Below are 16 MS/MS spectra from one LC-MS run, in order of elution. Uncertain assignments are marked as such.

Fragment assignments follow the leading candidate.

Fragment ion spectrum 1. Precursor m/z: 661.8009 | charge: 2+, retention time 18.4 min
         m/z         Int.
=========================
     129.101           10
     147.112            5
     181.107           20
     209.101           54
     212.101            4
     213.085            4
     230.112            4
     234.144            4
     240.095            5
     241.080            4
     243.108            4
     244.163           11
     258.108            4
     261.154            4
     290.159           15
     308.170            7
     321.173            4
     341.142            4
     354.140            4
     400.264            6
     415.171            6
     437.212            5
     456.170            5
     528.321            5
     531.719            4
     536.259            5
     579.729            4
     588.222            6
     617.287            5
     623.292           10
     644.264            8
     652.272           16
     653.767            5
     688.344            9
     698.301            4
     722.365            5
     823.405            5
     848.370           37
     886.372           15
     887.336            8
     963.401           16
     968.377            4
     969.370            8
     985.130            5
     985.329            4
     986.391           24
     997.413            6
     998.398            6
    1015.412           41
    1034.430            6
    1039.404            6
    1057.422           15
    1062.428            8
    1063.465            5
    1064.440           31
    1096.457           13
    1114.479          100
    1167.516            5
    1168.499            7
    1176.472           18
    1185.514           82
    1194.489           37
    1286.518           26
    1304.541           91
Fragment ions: 147.112 y1 +K, 261.154 y2 +N, 698.301 y6, 886.372 y8 +ST, 1015.412 y9 +E, 1114.479 y10 +V, 1185.514 y11 +A, 209.101 b2 +HA, 308.170 b3 +V, 437.212 b4 +E, 1062.428 b10, 531.719 b10++, 1176.472 b11 +N, 129.101 y1-H2O, 341.142 y6-NH3++, 997.413 y9-H2O, 998.398 y9-NH3, 1096.457 y10-H2O, 1167.516 y11-H2O, 1168.499 y11-NH3, 290.159 b3-H2O, 579.729 b11-H2O++, 181.107 a2, 1034.430 a10
Rank 1: HAVESTAQSENK + a sodium ion in place of a proton (+21.982 Da) (site open)
Estimated confidence: 90%

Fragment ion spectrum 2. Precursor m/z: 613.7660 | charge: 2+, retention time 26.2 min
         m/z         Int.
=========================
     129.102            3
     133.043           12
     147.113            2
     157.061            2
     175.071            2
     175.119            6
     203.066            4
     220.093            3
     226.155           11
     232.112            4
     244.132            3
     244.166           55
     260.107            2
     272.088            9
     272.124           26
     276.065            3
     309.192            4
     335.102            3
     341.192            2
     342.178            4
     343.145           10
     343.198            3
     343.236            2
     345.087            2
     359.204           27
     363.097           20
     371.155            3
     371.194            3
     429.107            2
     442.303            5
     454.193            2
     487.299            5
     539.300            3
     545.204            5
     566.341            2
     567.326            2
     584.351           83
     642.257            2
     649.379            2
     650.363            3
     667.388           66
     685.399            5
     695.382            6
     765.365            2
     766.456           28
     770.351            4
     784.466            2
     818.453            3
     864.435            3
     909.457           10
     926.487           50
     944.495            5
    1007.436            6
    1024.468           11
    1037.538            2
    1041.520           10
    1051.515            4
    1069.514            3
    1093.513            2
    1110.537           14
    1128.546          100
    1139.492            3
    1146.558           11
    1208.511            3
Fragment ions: 175.119 y1 +R, 359.204 y3 +PS, 487.299 y4 +K, 584.351 y5 +P, 765.365 y6 +T(+79.97), 864.435 y7 +V, 1024.468 y8 +C(+57.02), 1139.492 y9 +D, 203.066 b2 +SD, 363.097 b3 +C(+57.02), 341.192 y3-H2O, 342.178 y3-NH3, 566.341 y5-H2O, 567.326 y5-NH3, 667.388 y6-H3PO4, 766.456 y7-H3PO4, 926.487 y8-H3PO4, 1007.436 y8-NH3, 1041.520 y9-H3PO4, 345.087 b3-H2O, 545.204 b5-H3PO4, 642.257 b6-H3PO4, 770.351 b7-H3PO4, 175.071 a2, 335.102 a3, 226.155 int PK, 232.112 int C(+57.02)V-CO, 260.107 int C(+57.02)V, 276.065 int DC(+57.02), 133.043 imm(C(cam))
Rank 1: SDC(+57.02)VT(+79.97)PKPSR
Estimated confidence: 99%

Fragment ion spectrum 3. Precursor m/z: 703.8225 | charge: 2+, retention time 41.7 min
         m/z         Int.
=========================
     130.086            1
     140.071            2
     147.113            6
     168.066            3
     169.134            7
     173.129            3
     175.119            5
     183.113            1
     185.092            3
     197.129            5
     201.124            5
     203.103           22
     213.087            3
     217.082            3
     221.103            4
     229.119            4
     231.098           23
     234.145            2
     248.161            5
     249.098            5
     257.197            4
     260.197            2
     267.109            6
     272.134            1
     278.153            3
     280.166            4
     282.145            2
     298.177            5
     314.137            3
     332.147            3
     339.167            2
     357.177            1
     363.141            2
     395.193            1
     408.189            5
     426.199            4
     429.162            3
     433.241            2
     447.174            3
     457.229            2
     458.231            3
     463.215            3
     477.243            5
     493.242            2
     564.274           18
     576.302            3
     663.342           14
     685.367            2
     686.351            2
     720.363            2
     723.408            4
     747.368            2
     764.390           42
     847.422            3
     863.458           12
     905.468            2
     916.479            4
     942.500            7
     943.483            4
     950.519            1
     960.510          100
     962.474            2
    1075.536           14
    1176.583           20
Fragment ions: 147.113 y1 +K, 234.145 y2 +S, 463.215 y4 +ND, 576.302 y5 +L, 847.422 y8 +GDV, 201.124 b2 +VT, 130.086 y1-NH3, 332.147 y3-NH3, 183.113 b2-H2O, 173.129 a2
Rank 1: VTDEN(+0.98)GDVLNDSK
Estimated confidence: 50%
Other possibilities: VTDENGDVLNDSK isolated at M+1, 20%
Deamidation and a 13C precursor both add about 1 Da.

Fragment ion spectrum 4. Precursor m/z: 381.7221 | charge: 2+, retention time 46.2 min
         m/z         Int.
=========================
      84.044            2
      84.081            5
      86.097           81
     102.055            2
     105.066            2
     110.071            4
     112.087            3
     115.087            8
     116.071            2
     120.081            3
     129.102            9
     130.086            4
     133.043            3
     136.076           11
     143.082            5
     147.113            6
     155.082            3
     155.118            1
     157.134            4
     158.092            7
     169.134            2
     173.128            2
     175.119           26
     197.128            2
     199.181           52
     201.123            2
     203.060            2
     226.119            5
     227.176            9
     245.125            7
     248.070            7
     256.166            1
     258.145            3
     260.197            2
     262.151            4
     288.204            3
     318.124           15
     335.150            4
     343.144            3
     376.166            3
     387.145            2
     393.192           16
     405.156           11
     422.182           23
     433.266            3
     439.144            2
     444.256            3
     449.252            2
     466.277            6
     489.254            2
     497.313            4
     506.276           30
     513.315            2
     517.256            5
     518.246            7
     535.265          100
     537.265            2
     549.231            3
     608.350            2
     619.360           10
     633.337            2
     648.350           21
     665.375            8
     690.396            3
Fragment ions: 175.119 y1 +R, 262.151 y2 +S, 393.192 y3 +M, 506.276 y4 +L, 619.360 y5 +I, 690.396 y6 +A, 143.082 b2 +AA, 256.166 b3 +I, 158.092 y1-NH3, 245.125 y2-NH3, 376.166 y3-NH3, 489.254 y4-NH3, 115.087 a2, 86.097 imm(L/I), 112.087 imm(R-NH3)
Rank 1: AAILMSR isolated at M+1
Estimated confidence: 99%

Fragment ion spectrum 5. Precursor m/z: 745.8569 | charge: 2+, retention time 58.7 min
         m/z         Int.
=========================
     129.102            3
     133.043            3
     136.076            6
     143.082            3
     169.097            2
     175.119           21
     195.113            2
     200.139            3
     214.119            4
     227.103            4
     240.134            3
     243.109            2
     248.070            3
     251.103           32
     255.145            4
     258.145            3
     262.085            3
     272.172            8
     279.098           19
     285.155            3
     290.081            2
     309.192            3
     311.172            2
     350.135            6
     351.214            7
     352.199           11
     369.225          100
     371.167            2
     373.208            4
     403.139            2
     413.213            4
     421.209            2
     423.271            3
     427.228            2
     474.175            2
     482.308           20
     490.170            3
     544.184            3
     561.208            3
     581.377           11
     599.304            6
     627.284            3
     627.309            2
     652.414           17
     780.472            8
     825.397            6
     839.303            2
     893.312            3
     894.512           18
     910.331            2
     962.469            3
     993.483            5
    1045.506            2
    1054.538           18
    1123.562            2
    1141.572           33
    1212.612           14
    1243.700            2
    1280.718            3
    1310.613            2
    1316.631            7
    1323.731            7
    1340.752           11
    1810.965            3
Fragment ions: none
Rank 1: not identified

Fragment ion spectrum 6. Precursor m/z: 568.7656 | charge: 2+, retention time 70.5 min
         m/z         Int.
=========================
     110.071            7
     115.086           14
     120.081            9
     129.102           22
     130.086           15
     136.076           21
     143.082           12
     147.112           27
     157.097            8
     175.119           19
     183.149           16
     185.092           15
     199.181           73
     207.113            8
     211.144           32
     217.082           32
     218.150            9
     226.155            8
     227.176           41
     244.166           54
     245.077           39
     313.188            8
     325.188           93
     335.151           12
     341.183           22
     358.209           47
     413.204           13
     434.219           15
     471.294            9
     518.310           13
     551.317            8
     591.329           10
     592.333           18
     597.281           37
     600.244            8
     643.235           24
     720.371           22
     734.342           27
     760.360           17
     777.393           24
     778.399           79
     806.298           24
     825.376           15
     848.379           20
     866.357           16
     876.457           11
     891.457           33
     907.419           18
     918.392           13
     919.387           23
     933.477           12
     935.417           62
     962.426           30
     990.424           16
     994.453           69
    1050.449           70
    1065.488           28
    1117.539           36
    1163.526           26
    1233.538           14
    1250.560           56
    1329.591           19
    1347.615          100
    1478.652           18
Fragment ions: 147.112 y1 +K, 218.150 y2 +A, 907.419 y7, 994.453 y8 +S, 1065.488 y9 +A, 143.082 b2 +AA, 643.235 b6, 806.298 b7 +Y, 919.387 b8 +L, 990.424 b9 +A, 129.102 y1-H2O, 130.086 y1-NH3, 115.086 a2, 962.426 a9, 120.081 imm(F), 136.076 imm(Y)
Rank 1: AASFEDYLAK with a sodium ion in place of a proton (+21.982 Da); the site is not settled
Estimated confidence: 90%

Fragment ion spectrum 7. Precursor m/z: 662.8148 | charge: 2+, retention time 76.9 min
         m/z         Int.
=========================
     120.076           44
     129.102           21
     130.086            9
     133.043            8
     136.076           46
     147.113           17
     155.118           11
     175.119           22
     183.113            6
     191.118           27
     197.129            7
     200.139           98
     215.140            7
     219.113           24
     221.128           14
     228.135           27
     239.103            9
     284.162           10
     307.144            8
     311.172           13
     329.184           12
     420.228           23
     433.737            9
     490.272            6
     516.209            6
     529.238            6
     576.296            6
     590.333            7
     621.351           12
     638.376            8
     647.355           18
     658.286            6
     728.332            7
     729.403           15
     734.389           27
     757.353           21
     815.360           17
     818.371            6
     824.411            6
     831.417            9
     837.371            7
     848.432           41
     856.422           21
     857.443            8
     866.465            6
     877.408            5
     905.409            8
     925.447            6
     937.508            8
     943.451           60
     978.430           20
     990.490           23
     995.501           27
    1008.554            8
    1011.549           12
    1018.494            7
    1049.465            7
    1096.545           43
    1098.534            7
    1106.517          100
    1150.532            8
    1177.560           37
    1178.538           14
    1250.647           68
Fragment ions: 147.113 y1 +K, 307.144 y2 +C(+57.02), 420.228 y3 +L, 658.286 y5 +E(+21.98)S, 757.353 y6 +V, 856.422 y7 +V, 943.451 y8 +S, 1106.517 y9 +Y, 1177.560 y10 +A, 219.113 b2 +FA, 818.371 b7, 905.409 b8 +S, 1018.494 b9 +L, 129.102 y1-H2O, 130.086 y1-NH3, 925.447 y8-H2O, 191.118 a2, 877.408 a8, 990.490 a9, 133.043 imm(C(cam)), 136.076 imm(Y)
Rank 1: FAYSVVESLC(+57.02)K with a sodium ion in place of a proton (+21.982 Da) (unlocalised)
Estimated confidence: 90%

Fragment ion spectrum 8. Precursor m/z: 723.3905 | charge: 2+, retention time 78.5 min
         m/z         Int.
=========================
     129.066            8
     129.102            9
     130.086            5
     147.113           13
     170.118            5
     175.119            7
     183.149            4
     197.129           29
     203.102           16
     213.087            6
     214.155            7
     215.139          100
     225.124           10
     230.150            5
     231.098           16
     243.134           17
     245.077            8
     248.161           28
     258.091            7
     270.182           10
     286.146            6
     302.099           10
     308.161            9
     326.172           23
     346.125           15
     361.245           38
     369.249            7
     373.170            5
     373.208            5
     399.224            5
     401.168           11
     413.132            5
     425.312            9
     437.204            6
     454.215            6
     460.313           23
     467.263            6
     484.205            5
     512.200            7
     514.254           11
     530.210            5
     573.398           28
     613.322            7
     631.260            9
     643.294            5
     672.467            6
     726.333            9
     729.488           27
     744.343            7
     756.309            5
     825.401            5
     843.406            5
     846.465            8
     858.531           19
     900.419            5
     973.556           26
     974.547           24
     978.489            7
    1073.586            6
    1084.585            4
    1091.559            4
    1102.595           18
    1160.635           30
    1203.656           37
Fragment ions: 147.113 y1 +K, 248.161 y2 +T, 361.245 y3 +L, 460.313 y4 +V, 573.398 y5 +L, 672.467 y6 +V, 729.488 y7 +G, 858.531 y8 +E, 973.556 y9 +D, 1102.595 y10 +E, 1203.656 y11 +T, 243.134 b2 +EI, 129.102 y1-H2O, 130.086 y1-NH3, 230.150 y2-H2O, 1084.585 y10-H2O, 225.124 b2-H2O, 326.172 b3-H2O, 756.309 b7-H2O, 215.139 a2, 203.102 int TE-CO, 213.087 int TE-H2O, 231.098 int TE, 245.077 int ED, 270.182 int GVL, 302.099 int DEG, 346.125 int TED, 369.249 int GVLV, 399.224 int EGVL, 401.168 int DEGV, 425.312 int VLVL
Rank 1: EITEDEGVLVLTK
Estimated confidence: 99%

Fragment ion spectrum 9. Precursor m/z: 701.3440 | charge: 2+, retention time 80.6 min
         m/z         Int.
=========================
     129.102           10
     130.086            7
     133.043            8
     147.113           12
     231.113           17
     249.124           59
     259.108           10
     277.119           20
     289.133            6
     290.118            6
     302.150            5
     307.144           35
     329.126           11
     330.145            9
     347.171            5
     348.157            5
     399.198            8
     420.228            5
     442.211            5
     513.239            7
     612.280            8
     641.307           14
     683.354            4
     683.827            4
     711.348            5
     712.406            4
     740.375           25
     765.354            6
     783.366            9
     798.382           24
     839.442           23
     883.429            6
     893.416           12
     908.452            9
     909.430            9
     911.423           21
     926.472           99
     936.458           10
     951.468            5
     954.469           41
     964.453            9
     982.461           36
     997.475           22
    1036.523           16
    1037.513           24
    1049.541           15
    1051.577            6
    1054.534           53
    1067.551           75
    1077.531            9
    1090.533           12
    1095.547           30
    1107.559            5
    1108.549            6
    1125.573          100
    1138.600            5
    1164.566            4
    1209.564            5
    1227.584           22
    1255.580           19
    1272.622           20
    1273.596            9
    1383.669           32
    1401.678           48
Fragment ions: none
Rank 1: no confident match

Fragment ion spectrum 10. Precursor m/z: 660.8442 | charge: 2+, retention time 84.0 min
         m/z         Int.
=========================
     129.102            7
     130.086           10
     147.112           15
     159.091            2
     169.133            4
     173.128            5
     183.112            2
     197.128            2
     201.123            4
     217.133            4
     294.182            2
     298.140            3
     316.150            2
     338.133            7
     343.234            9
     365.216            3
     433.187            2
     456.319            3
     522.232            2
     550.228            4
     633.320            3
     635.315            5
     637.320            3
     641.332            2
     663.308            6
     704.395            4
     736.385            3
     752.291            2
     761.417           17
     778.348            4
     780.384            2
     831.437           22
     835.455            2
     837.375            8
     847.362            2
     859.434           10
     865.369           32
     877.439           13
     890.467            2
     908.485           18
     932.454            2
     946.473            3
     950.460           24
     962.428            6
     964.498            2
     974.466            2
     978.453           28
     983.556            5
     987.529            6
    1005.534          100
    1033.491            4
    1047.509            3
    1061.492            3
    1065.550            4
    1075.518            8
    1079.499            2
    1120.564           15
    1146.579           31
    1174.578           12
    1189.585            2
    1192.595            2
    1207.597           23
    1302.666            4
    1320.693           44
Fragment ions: 147.112 y1 +K, 343.234 y3 +PV, 456.319 y4 +L, 704.395 y6 +PE(+21.98), 761.417 y7 +G, 908.485 y8 +F, 1005.534 y9 +P, 1120.564 y10 +D, 1207.597 y11 +S, 201.123 b2 +LS, 316.150 b3 +D, 865.369 b8, 978.453 b9 +L, 1174.578 b11 +PV, 129.102 y1-H2O, 130.086 y1-NH3, 890.467 y8-H2O, 987.529 y9-H2O, 1189.585 y11-H2O, 183.112 b2-H2O, 298.140 b3-H2O, 847.362 b8-H2O, 173.128 a2, 837.375 a8, 950.460 a9, 1146.579 a11, 169.133 int PV-CO, 197.128 int PV, 550.228 int PFGPE(+21.98), 663.308 int PFGPE(+21.98)L
Rank 1: LSDPFGPELPVK with a sodium ion in place of a proton (+21.982 Da) (unlocalised)
Estimated confidence: 90%

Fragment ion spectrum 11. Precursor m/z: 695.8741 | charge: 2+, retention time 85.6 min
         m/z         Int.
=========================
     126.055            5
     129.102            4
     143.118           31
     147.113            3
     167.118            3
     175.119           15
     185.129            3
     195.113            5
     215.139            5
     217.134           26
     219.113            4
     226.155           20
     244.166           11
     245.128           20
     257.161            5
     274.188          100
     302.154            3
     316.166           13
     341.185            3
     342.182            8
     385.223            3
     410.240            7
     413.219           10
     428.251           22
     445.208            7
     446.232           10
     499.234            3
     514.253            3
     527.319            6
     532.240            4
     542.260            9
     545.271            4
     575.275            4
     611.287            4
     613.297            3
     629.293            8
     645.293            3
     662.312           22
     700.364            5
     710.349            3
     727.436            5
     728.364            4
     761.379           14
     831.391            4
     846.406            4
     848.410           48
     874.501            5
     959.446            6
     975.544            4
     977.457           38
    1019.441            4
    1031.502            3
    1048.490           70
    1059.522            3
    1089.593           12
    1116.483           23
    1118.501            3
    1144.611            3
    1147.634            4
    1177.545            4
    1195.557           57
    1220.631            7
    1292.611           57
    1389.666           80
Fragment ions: 147.113 y1 +K, 244.166 y2 +P, 428.251 y4 +PS, 527.319 y5 +V, 727.436 y7 +SI, 874.501 y8 +F, 975.544 y9 +T, 1089.593 y10 +N, 1220.631 y11 +M, 302.154 b2 +(+57.02)-IM, 129.102 y1-H2O, 226.155 y2-H2O, 410.240 y4-H2O, 499.234 b4-H2O, 143.118 a1
Rank 1: (+57.02)-IMNTFSIVPSPK
Estimated confidence: 40%

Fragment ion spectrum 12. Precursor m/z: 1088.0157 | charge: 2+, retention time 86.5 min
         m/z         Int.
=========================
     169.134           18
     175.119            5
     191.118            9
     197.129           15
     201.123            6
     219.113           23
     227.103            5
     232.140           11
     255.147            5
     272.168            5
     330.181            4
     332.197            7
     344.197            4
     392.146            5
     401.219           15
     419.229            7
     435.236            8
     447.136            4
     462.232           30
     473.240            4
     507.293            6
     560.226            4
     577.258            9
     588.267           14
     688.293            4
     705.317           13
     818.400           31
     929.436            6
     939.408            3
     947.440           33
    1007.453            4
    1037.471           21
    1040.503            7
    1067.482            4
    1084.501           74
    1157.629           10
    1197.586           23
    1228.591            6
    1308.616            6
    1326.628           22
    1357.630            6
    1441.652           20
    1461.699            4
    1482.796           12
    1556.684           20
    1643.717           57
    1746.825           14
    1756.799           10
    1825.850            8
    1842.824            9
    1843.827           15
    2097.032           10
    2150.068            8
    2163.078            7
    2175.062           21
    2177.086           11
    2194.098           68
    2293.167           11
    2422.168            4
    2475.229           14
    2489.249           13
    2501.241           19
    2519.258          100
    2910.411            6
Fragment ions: 175.119 y1 +R, 232.140 y2 +G, 462.232 y4 +SE(+14.02), 577.258 y5 +D, 705.317 y6 +Q, 818.400 y7 +L, 947.440 y8 +E, 1084.501 y9 +H, 1197.586 y10 +I, 1326.628 y11 +E, 1441.652 y12 +D, 1556.684 y13 +D, 1643.717 y14 +S, 1756.799 y15 +L, 1843.827 y16 +S, 219.113 b2 +FA, 332.197 b3 +L, 419.229 b4 +S, 1228.591 b11, 1357.630 b12 +E, 560.226 y5-NH3, 688.293 y6-NH3, 929.436 y8-H2O, 1067.482 y9-NH3, 1308.616 y11-H2O, 401.219 b4-H2O, 191.118 a2, 201.123 int LS, 447.136 int SDDE
Rank 1: FALSLSDDEIHELQDSE(+14.02)GR
Estimated confidence: 85%

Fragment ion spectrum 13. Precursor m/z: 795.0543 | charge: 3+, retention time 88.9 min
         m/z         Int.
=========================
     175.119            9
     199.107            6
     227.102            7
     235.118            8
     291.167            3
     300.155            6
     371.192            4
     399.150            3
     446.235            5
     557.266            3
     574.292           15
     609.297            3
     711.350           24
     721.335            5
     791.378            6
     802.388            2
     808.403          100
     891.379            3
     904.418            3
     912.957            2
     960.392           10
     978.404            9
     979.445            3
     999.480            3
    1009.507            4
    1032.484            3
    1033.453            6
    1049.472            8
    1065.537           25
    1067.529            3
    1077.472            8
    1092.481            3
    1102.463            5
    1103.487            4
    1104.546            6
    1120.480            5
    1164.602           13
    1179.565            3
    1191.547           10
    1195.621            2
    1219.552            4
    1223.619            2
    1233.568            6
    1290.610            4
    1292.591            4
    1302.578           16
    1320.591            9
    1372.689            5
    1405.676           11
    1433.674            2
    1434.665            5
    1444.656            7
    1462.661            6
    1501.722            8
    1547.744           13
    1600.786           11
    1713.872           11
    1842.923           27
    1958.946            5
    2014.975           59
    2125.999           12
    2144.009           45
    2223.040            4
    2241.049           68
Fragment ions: 175.119 y1 +R, 446.235 y4 +AAE, 574.292 y5 +Q, 711.350 y6 +H, 808.403 y7 +P, 1065.537 y10 +GSI, 1164.602 y11 +V, 1501.722 y14 +E(+21.98)SV, 1600.786 y15 +V, 1713.872 y16 +L, 1842.923 y17 +E, 2014.975 y19 +GD, 2144.009 y20 +E, 2241.049 y21 +P, 1033.453 b10, 1120.480 b11 +S, 1219.552 b12 +V, 1462.661 b15 +VGS, 557.266 y5-NH3, 791.378 y7-NH3, 912.957 y17-H2O++, 999.480 y19-NH3++, 2125.999 y20-H2O, 2223.040 y21-H2O, 1102.463 b11-H2O, 1444.656 b15-H2O, 1092.481 a11, 1191.547 a12, 1434.665 a15, 199.107 int PE-CO, 227.102 int PE, 235.118 int PH, 399.150 int PEGD
Rank 1: AAPEGDELVESVVGSIPHQAAER with a sodium ion in place of a proton (+21.982 Da); the site is not settled
Estimated confidence: 90%

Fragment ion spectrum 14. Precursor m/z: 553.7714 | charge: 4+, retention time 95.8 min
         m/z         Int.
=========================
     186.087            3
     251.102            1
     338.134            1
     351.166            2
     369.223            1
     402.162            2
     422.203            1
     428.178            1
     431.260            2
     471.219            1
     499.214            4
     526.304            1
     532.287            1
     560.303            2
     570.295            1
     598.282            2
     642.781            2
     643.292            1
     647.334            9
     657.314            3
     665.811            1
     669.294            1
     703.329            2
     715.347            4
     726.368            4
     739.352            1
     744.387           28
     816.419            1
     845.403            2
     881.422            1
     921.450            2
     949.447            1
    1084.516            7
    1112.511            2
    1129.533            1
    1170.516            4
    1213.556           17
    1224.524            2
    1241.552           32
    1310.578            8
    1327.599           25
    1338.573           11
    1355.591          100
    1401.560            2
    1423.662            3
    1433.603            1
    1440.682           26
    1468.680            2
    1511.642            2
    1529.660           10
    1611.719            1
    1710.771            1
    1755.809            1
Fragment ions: none
Rank 1: unknown

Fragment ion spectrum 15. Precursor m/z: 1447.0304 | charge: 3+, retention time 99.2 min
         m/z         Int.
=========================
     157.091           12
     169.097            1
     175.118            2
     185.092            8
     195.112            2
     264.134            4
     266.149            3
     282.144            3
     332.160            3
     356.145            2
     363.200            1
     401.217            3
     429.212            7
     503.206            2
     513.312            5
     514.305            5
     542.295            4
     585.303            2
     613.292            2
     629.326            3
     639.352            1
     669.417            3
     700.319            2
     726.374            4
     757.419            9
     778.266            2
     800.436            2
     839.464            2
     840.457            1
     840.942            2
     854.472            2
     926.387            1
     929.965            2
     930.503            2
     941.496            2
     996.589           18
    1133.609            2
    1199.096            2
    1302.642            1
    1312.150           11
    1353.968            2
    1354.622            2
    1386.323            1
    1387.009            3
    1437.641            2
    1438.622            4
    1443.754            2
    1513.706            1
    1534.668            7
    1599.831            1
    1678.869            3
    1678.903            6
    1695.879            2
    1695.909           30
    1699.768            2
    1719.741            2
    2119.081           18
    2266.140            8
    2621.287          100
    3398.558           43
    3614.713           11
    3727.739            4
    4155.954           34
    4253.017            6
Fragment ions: 175.118 y1 +R, 513.312 y5, 669.417 y6 +R, 996.589 y9 +VVE, 1695.909 y16, 185.092 b2 +SP, 282.144 b3 +P, 613.292 b6 +PAY, 726.374 b7 +I, 941.496 b9 +SK, 1678.903 y16-NH3, 839.464 y16-H2O++, 264.134 b3-H2O, 585.303 a6, 266.149 int PPA, 332.160 int PAY, 356.145 int PEE, 363.200 int PPPA, 429.212 int PPAY, 542.295 int PPAYI, 629.326 int PPAYIS, 778.266 int PFEEC(+57.02)D
Rank 1: SPPPAYISKPFEEC(+57.02)DPEEFPYC(+57.02)PPAYVGDVVERPGIAR isolated at M+3
Estimated confidence: 90%

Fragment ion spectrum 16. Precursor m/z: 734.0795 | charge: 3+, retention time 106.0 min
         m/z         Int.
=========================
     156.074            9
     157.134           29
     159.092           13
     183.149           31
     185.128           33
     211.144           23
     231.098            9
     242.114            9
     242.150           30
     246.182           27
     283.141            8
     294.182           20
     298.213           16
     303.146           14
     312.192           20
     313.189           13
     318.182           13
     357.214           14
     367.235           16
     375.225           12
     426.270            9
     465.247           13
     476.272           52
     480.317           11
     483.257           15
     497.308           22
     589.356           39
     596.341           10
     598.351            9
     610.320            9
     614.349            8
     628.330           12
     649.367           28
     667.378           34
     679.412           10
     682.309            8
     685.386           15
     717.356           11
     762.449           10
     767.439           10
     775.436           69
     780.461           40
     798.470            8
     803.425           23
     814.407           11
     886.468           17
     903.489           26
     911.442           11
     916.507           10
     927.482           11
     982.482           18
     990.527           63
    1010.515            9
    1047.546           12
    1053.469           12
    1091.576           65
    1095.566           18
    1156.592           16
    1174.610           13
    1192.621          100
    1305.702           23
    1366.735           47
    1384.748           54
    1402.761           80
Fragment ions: none
Rank 1: unassigned

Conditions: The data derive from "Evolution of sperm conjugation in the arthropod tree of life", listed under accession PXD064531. Cleaved with trypsin. These spectra were measured on Orbitrap Fusion Lumos.